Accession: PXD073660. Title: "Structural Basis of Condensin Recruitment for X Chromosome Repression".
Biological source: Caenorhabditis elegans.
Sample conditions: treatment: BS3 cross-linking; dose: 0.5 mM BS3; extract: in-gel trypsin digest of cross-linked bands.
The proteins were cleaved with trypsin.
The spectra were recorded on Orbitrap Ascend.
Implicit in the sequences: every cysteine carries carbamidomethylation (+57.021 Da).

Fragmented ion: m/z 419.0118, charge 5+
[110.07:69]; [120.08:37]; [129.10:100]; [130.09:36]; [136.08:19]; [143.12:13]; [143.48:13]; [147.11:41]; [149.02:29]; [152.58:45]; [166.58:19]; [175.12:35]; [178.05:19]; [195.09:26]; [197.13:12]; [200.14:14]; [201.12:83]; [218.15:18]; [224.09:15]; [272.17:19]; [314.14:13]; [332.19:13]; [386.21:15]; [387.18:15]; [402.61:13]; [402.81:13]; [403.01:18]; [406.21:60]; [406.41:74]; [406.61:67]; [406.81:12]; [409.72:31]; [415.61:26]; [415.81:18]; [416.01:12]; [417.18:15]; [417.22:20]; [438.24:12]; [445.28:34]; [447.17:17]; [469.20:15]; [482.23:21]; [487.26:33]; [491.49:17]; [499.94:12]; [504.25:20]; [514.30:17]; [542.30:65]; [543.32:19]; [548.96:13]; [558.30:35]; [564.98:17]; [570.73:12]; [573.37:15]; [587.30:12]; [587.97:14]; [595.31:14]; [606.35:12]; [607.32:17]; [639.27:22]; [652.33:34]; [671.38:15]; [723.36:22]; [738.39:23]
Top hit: HGHDFNREM(+15.99)HQLKLNAK (0.99)
Mods: oxidation on M9
Elemental formula: C89H139N31O26S
Precursor error: -0.1 ppm
Matched intensity: 55%
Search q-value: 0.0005
Source protein: Condensin complex subunit 1 (dpy-28, Q9U2M1)
Location: 502-518
Organism: Caenorhabditis elegans
Measured neutral mass: 2090.023 Da
Residues whose order the peaks leave open: H1-G2, N6-M9
Fragment matches: y1-H2O = 129.10; y2-NH3 = 201.12; precursor-CH4SO^5+ 13C = 406.41; immonium H = 110.07; precursor-CH4SO^5+ 13C2 = 406.61; precursor-CH4SO^5+ = 406.21; y1 = 147.11; immonium F = 120.08; y1-NH3 = 130.09; y4 = 445.28; b2 = 195.09; precursor-NH3^5+ = 415.61; b10^2+ = 639.27; b3^2+ = 166.58; precursor-NH3^5+ 13C = 415.81; y2 = 218.15; b4 = 447.17; b4^2+ = 224.09; y5 = 573.37; b11^3+ = 469.20; y2-H2O = 200.14; y3 = 332.19; b3-H2O = 314.14; y13^3+ = 548.96; y12^3+ = 499.94; precursor-CH4SO^5+ 13C3 = 406.81; y14^3+ = 587.30; precursor-NH3^5+ 13C2 = 416.01; b9^2+ = 570.73